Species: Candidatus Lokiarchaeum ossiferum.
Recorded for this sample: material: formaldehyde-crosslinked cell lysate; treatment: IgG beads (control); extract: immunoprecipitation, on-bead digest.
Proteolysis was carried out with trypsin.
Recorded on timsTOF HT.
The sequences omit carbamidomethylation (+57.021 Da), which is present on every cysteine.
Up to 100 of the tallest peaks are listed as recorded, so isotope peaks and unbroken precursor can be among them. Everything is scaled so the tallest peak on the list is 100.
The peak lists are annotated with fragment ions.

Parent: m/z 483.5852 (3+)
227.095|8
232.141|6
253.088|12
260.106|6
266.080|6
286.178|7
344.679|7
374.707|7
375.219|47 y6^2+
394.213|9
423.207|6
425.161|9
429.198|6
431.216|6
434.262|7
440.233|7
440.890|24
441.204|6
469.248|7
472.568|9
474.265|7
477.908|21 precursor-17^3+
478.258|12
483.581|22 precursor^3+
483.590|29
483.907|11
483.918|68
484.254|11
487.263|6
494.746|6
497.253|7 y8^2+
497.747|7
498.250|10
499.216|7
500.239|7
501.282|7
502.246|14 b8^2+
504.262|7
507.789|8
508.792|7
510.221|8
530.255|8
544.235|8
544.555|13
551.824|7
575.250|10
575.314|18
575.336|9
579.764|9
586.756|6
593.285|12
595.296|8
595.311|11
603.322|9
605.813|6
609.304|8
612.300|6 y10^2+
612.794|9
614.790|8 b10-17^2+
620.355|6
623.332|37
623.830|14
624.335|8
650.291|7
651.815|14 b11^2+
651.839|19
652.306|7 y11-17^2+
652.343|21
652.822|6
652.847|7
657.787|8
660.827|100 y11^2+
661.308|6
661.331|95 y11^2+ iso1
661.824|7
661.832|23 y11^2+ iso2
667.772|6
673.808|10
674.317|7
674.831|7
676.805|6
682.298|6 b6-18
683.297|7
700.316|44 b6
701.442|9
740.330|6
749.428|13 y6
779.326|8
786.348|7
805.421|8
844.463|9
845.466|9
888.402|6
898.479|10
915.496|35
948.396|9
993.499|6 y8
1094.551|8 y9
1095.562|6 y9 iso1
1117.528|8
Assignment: KPETEDFRLEGK
Conf.: very strong, 99%
Next best: none
Mods: none; Chemical formula: C63H101N17O22; Precursor mass error: +2.1 ppm; Share of listed intensity explained: 35%; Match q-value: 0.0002; Measured neutral mass: 1447.734 Da; Order not shown by the fragments: E5-D6, F7-R8, L9-G11